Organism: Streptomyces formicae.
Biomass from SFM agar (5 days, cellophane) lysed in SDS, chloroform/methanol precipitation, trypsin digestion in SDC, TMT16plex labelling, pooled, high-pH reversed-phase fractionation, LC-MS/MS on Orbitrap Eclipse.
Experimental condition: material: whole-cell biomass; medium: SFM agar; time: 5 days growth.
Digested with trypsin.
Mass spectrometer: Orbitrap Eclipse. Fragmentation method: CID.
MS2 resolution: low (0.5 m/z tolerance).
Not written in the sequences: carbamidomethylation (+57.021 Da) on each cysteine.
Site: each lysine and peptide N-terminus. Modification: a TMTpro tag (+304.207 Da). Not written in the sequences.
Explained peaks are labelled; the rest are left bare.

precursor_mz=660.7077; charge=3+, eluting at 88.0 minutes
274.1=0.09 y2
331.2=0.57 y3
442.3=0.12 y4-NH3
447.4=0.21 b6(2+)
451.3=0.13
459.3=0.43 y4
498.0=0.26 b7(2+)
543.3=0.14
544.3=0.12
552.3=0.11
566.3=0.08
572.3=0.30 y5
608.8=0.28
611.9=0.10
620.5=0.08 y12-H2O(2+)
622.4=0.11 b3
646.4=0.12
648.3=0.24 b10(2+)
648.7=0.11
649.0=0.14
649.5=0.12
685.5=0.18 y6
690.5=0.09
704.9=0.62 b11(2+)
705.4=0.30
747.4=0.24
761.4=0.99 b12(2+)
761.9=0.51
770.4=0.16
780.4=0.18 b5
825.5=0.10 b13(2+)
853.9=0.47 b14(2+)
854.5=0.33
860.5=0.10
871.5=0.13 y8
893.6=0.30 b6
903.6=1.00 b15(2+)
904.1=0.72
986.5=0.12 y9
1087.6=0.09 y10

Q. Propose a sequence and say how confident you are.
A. FVATGITDGELLQGVR - 0.99

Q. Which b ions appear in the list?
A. b3, b5, b6, b7, b10, b11, b12, b13, b14 and b15.